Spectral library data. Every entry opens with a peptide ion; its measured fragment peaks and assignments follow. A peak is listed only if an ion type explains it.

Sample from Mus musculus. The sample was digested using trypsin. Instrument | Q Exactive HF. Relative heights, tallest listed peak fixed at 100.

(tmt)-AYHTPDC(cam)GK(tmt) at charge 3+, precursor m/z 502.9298
picco 133.043 int. 4 Imm-C(cam)
picco 136.076 int. 8 Imm-Y
picco 185.092 int. 13 internal-PD-CO
picco 213.087 int. 16 internal-PD
picco 230.170 int. 73 intact tag
picco 273.212 int. 18 a1
picco 301.168 int. 11 b3^2
picco 301.207 int. 60 b1
picco 351.692 int. 10 b4^2
picco 376.275 int. 29 y1
picco 403.207 int. 6 y5^2
picco 433.297 int. 36 y2
picco 436.275 int. 29 a2
picco 448.726 int. 5 b6-H2O^2
picco 464.270 int. 100 b2
picco 573.334 int. 14 a3
picco 593.328 int. 46 y3
picco 601.329 int. 24 b3
picco 708.354 int. 35 y4
picco 805.407 int. 16 y5
Match confidence: 0.99

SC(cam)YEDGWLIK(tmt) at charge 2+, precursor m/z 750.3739
picco 133.043 int. 5 Imm-C(cam)
picco 136.076 int. 88 Imm-Y
picco 159.092 int. 21 Imm-W
picco 216.113 int. 4 internal-GW-CO
picco 220.075 int. 12 a2
picco 230.170 int. 55 intact tag
picco 244.108 int. 13 internal-GW
picco 248.070 int. 48 b2
picco 265.118 int. 9 internal-YE-CO
picco 293.113 int. 13 internal-YE
picco 296.106 int. 13 internal-C(cam)Y-CO
picco 324.101 int. 5 internal-C(cam)Y
picco 357.192 int. 4 internal-GWL
picco 359.135 int. 11 internal-DGW
picco 376.275 int. 100 y1
picco 408.140 int. 6 internal-YED
picco 411.133 int. 5 b3
picco 453.144 int. 4 internal-C(cam)YE
picco 489.360 int. 72 y2
picco 602.444 int. 54 y3
picco 788.523 int. 8 y4
picco 845.544 int. 18 y5
picco 960.571 int. 7 y6
Match confidence: 0.99

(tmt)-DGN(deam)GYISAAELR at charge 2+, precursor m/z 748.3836
picco 136.076 int. 20 Imm-Y
picco 158.093 int. 16 y1-NH3
picco 175.119 int. 44 y1
picco 201.087 int. 7 internal-AE
picco 230.170 int. 100 intact tag
picco 271.176 int. 13 y2-NH3
picco 288.203 int. 51 y2
picco 317.202 int. 7 a1
picco 345.197 int. 24 b1
picco 402.219 int. 10 b2
picco 517.246 int. 79 b3
picco 574.267 int. 17 b4
picco 709.336 int. 10 a5
picco 737.330 int. 32 b5
picco 850.415 int. 8 b6
picco 919.435 int. 10 b7-H2O
picco 937.448 int. 8 b7
picco 979.521 int. 63 y9
picco 1151.569 int. 14 y11
Match confidence: 0.99